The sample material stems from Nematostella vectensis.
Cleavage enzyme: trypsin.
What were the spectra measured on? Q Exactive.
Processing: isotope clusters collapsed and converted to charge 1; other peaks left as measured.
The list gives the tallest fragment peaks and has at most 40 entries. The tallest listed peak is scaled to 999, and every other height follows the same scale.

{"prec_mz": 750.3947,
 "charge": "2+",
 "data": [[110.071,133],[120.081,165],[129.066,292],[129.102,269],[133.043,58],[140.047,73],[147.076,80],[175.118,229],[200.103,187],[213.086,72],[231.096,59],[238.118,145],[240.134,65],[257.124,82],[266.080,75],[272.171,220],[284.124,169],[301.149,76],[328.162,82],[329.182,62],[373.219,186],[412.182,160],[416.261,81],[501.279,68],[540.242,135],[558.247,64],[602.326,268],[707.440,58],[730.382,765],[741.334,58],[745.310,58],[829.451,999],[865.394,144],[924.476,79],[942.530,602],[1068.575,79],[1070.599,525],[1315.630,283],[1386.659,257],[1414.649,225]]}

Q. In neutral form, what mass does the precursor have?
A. Subtract 1.00728 from the m/z and multiply the result by 2: 1498.775 Da.

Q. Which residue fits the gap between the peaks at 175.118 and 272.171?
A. The spacing comes out at 97.053. That corresponds to proline (P), residue mass 97.053.

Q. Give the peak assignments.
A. 175.12 [y1+], 272.17 [y2+], 373.22 [y3+], 501.28 [y4+], 602.33 [y5+], 730.38 [y6+], 829.45 [y7+], 942.53 [y8+], 1070.60 [y9+], 231.10 [b2+], 558.25 [b5+], 213.09 [b2-H2O+], 284.12 [b3-H2O+], 412.18 [b4-H2O+], 540.24 [b5-H2O+], 200.10 [int. AQ], 257.12 [int. QQ], 301.15 [int. TAQ], 328.16 [int. AQQ], 329.18 [int. VQT]

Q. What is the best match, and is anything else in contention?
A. ETAQQIVQTQTPR [99%]

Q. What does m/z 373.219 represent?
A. The ion y3+ accounts for m/z 373.219: the last 3 residues (TPR), charge 1+.

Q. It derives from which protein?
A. Replication factor C subunit 3 (NEMVEDRAFT_v1g166966, A7S695), residues 257 to 269.